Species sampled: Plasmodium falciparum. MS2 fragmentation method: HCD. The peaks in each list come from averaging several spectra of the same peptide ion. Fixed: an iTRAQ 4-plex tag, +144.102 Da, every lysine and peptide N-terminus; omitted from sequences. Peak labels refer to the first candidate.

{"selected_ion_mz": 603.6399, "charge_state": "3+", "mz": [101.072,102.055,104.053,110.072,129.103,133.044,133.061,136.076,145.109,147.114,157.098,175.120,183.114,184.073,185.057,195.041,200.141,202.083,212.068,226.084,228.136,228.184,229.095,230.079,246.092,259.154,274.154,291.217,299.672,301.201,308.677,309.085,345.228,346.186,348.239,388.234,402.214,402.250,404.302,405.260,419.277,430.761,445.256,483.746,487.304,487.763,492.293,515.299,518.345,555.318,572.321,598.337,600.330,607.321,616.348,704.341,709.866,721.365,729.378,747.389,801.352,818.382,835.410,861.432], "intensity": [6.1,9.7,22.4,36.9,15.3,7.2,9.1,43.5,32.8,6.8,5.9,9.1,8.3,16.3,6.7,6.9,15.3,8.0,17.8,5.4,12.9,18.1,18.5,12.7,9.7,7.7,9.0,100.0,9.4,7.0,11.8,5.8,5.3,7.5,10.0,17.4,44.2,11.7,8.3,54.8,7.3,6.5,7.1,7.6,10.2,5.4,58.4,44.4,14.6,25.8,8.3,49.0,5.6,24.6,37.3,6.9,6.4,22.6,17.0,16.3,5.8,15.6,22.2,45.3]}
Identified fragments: {"101.072": "imm(Q)", "102.055": "imm(E)", "104.053": "imm(M)", "145.109": "tag ion", "184.073": "internal-SN-18", "200.141": "internal-NI-28", "202.083": "internal-SN", "228.136": "internal-NI", "229.095": "internal-NN", "230.079": "internal-ND", "246.092": "internal-MN", "274.154": "b1", "291.217": "y1", "346.186": "internal-ITM", "388.234": "y2-17", "402.214": "b2", "405.260": "y2", "487.304": "a3", "492.293": "y3", "515.299": "b3", "598.337": "b4-18", "607.321": "y4", "616.348": "b4", "721.365": "y5", "729.378": "b5-18", "747.389": "b5", "818.382": "y6-17", "835.410": "y6", "861.432": "b6"}
Candidates:
- EQITMNINNDSNK | very strong, 99%
Modifications: only the fixed ones; Molecular formula: C68[13C]6H125N21[15N]2O27S; Cleavages seen: 12 of 12; Order taken from the database: none